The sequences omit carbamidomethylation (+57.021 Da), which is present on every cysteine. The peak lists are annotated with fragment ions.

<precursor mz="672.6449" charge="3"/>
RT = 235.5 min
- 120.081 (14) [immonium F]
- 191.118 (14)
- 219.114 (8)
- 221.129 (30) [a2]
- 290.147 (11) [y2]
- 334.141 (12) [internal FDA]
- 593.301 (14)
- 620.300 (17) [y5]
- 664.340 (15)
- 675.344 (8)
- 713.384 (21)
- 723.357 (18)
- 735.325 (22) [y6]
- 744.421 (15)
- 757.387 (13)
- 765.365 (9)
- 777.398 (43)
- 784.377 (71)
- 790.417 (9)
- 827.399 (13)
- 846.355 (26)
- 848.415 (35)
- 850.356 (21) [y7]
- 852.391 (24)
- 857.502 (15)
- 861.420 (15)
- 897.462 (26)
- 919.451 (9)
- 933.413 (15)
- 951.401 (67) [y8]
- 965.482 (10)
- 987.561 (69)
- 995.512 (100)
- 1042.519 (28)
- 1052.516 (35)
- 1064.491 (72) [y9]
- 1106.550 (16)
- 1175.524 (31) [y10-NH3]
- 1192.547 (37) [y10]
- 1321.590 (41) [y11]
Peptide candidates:
#1 TFFDALEQLTDDKSDDR [99%]
Modified residues: none
Backbone bonds with an ion: 8 of 16
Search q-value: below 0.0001
From protein: Transmembrane protein (TGRH88_077210, A0A7J6K519)
Position in protein: 528-544
Organism: Toxoplasma gondii

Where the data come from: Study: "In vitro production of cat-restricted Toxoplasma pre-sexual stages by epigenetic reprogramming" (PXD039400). Organisms in this study: Homo sapiens and Toxoplasma gondii RH. Sample details: strain: RH AP2XII-1 mAID / AP2XI-2 mAID; material: infected human foreskin fibroblast cells; genotype: AP2XII-1 and AP2XI-2 conditional double knockdown (auxin-inducible degron); treatment: indole-3-acetic acid (AP2 depletion); time: 48 h; medium: DMEM with 10% fetal bovine serum. The sample was digested using trypsin. MS/MS acquired on Q Exactive HF.